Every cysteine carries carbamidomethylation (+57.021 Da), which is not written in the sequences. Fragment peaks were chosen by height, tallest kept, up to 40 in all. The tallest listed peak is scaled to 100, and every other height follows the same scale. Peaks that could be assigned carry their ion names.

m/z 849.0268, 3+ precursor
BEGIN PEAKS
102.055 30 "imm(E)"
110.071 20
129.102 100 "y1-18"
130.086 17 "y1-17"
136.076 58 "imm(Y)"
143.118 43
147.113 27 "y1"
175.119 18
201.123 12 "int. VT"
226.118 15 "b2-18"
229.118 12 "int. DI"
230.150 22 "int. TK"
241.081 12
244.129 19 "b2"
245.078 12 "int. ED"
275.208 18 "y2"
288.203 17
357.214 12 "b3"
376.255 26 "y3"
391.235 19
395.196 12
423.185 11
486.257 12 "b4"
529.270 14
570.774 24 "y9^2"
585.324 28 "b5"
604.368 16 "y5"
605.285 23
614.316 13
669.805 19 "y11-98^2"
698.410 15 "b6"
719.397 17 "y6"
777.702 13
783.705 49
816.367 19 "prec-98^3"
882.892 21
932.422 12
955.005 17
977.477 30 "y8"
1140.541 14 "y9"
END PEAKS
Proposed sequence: KDIEVLS(+79.97)EDT(+79.97)DYEEDEVTKK (confidence 99%)
Modifications: phosphorylation on S7 and phosphorylation on T10
Calculated mass: 2544.0445 Da
Precursor error: +5.5 ppm
Explained intensity: 64%
Protein match: AT-rich interactive domain-containing protein 4B (ARID4B, Q4LE39)
Residues: 784-803
Protein's organism: Homo sapiens
Measured neutral mass: 2544.059 Da

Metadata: The sample analysed here came from Homo sapiens. Conditions of this sample: health: multiple myeloma; strain: MM.1S; extract: phosphopeptide enrichment (Fe3+-IMAC). Digestion enzyme: trypsin. Tandem mass spectra were obtained on Q Exactive Plus by means of HCD fragmentation.